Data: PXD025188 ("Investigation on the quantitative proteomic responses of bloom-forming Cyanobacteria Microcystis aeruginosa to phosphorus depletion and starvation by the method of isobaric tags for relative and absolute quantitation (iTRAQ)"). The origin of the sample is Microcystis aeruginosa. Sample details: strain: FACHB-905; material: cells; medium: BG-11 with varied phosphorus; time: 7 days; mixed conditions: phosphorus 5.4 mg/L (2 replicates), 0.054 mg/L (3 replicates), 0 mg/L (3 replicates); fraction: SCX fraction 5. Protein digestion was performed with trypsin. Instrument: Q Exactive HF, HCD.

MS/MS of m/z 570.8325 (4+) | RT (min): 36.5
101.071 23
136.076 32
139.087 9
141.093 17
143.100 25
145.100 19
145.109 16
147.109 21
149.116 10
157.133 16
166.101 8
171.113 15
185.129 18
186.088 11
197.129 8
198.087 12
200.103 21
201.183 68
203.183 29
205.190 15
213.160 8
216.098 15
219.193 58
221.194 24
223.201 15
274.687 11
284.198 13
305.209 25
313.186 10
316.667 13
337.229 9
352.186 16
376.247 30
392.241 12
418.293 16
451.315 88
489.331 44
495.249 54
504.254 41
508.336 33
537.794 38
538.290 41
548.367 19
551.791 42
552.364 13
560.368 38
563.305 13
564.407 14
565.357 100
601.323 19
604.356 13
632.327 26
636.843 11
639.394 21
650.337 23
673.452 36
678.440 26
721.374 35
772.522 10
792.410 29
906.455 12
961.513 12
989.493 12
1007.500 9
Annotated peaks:
451.315 y1+ +K(+304.21)
508.336 y2+ +G
565.357 y3+ +G
678.440 y4+ +L
392.241 b1+ +(+304.21)-S
563.305 b4+ +GGG
650.337 b5+ +S
721.374 b6+ +A
792.410 b7+ +A
906.455 b8+ +N
1007.500 b9+ +T
632.327 b5-H2O+
989.493 b9-H2O+
198.087 internal-GSA-H2O
216.098 internal-GSA
313.186 internal-IAQ
101.071 Q immonium
305.209 whole tag
Putative IDs:
#1 (+304.21)-SGGGSAANTLVAIAQLGGK(+304.21) (99%)
PTMs: an iTRAQ 8-plex tag on the N-terminus and an iTRAQ 8-plex tag on K19
Chemical formula: C84[13C]14H170N28[15N]2O31
Calculated monoisotopic mass: 2279.3059 Da
Cleavages seen: 11 of 18
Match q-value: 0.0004
Protein match: Carbohydrate kinase PfkB domain-containing protein (MAE_22330, B0JG50)
Protein positions: 23-41
Species: Microcystis aeruginosa
Order not fixed by the main ion series: L10-Q15